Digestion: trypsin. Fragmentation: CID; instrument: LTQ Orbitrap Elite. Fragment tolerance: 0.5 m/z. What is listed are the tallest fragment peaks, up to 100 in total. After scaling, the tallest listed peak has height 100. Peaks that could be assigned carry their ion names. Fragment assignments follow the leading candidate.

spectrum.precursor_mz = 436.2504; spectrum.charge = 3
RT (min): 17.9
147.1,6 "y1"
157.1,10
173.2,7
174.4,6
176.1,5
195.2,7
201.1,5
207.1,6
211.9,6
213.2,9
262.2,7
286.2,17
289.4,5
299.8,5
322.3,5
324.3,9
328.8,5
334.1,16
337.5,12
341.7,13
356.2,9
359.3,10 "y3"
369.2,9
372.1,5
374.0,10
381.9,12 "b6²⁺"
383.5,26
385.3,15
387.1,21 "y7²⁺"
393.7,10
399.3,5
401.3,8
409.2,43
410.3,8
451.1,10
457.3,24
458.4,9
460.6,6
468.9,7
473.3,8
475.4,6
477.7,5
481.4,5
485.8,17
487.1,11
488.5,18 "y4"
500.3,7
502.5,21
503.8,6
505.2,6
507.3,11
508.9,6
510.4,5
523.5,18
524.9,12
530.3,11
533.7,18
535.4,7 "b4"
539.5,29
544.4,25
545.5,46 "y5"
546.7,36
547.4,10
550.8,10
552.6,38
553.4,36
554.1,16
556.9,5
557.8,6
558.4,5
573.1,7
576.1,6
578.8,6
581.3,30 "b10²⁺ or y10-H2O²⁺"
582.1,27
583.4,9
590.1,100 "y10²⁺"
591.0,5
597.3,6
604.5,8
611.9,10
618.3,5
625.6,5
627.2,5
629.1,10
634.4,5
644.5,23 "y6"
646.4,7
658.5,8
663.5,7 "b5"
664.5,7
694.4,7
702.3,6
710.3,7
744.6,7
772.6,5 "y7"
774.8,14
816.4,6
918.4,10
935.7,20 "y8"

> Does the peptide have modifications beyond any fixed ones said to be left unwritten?
No, there is none to report.

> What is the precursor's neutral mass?
Computed: 1305.729 Da. Method: (m/z − 1.00728) × 3.

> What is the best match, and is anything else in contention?
KDQYKVGEVLK (confidence 99%)

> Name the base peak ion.
At m/z 590.1: y10²⁺, corresponding to the last 10 residues (DQYKVGEVLK), charge 2+.

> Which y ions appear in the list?
y1, y3, y4, y5, y6, y7, y8 and y10.

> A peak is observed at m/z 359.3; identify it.
Peak at m/z 359.3, assigned y3: the last 3 residues (VLK), charge 1+.